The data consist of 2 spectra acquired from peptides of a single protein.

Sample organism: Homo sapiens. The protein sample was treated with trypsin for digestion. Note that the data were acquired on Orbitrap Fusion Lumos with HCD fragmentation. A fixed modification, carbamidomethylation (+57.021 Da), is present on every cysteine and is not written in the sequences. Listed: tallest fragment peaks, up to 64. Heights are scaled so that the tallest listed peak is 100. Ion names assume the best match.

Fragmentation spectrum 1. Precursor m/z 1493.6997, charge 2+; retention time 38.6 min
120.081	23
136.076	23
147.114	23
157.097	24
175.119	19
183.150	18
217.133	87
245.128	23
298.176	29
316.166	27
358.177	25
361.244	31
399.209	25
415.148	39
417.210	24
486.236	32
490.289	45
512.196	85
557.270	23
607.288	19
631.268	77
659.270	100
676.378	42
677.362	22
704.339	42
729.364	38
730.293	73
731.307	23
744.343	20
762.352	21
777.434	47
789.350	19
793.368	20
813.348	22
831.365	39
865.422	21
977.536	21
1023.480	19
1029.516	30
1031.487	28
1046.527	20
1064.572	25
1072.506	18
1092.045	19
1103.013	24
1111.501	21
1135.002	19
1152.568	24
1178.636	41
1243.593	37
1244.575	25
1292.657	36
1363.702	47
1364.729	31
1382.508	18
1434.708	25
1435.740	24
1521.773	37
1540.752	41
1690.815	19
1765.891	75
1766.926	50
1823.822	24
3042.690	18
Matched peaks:
  659.270 b(6)
  217.133 internal PF-CO
  512.196 b(5)
  631.268 a(6)
  1765.891 y(17)
  730.293 b(7)
  777.434 y(7)
  1363.702 y(13)
  490.289 y(4)
  676.378 y(6)
  1178.636 y(11)
  831.365 b(8)
  415.148 b(4)
  1521.773 y(15)
  1292.657 y(12)
  361.244 y(3)
  316.166 internal PFA
  1064.572 y(10)
  417.210 internal PFAT
  245.128 internal PF
  120.081 imm F
  147.114 y(1)
  813.348 b(8)-H2O
  977.536 y(9)
Proposed sequence: [Gln->pyro-Glu]-QSTDPFATSSTDPFSAANNSSITSVETLK
Certainty: secure

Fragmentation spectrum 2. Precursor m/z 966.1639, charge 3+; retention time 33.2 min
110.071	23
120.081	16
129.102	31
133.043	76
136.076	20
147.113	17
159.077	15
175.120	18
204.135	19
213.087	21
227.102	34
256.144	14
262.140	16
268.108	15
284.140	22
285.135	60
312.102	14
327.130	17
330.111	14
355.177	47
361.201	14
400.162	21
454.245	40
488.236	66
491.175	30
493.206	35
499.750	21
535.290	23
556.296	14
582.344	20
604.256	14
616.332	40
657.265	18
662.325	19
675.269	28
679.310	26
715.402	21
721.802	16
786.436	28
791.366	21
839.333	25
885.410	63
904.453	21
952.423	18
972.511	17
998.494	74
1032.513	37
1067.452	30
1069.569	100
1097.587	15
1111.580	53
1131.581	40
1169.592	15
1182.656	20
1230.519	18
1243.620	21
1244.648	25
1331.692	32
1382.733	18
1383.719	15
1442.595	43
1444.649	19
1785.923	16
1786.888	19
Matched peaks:
  1069.569 y(9)
  998.494 b(9)
  488.236 y(4)
  885.410 b(8)
  285.135 b(2)
  1111.580 b(10)
  355.177 internal PWA
  616.332 y(5)
  454.245 internal PWAV
  227.102 internal PE
  129.102 y(1)-H2O
  675.269 b(6)
  786.436 y(7)
  1244.648 b(24)-H2O 2+
  535.290 y(9) 2+
  110.071 imm H
  284.140 internal PW
  715.402 y(6)
  400.162 b(3)
  499.750 b(9) 2+
  1182.656 y(10)
  582.344 internal PWAVK
  657.265 b(6)-H2O
  1382.733 y(12)
  147.113 y(1)
  972.511 y(8)
  120.081 imm F
  262.140 y(2)
  159.077 internal GT
  556.296 b(10) 2+
  256.144 internal PW-CO
Proposed sequence: FHDTSSPLLISGTSAAELPWAVKPEDK
Certainty: secure

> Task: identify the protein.
Epidermal growth factor receptor substrate 15 (EPS15, P42566).

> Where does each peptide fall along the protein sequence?
FHDTSSPLLISGTSAAELPWAVKPEDK (103-129), QSTDPFATSSTDPFSAANNSSITSVETLK (661-689).

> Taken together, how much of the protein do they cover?
Covered: 56 of 896 residues = 6%.